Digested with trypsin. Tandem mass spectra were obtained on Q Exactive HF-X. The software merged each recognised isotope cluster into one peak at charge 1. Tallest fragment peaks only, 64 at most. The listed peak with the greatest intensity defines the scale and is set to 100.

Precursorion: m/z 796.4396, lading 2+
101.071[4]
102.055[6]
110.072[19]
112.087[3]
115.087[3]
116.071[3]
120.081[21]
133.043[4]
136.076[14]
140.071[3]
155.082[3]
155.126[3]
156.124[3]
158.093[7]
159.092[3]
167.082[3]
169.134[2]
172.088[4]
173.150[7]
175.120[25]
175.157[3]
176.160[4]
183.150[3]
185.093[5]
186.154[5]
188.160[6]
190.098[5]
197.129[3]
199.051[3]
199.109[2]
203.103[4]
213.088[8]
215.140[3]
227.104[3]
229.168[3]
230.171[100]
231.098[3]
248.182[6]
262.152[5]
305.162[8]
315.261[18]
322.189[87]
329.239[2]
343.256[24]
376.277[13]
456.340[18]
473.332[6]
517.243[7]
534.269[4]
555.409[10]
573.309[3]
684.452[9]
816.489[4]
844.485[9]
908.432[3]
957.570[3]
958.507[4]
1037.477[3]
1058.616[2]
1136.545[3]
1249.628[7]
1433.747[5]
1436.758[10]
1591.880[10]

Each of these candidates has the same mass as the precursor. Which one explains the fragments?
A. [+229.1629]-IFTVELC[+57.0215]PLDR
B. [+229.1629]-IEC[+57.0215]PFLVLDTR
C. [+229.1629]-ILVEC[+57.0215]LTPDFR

The peptide is [+229.1629]-ILVEC[+57.0215]LTPDFR (C). Matched b and y ions stand at 3 for A, 3 for B and 14 for C.

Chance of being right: 99%
Labelled peaks: 102.055: imm. E; 112.087: imm. R-NH3; 120.081: imm. F; 133.043: imm. C(cam); 158.093: y1-NH3; 175.120: y1; 185.093: internal PD-CO; 197.129: internal LT-H2O; 199.109: internal TP; 213.088: internal PD; 215.140: internal LT; 230.171: whole tag; 305.162: y2-NH3; 315.261: a1; 322.189: y2; 343.256: b1; 456.340: b2; 517.243: y4-NH3; 534.269: y4; 555.409: b3; 684.452: b4; 816.489: a5; 844.485: b5; 908.432: y7; 957.570: b6; 1037.477: y8; 1058.616: b7; 1136.545: y9; 1249.628: y10; 1591.880: prec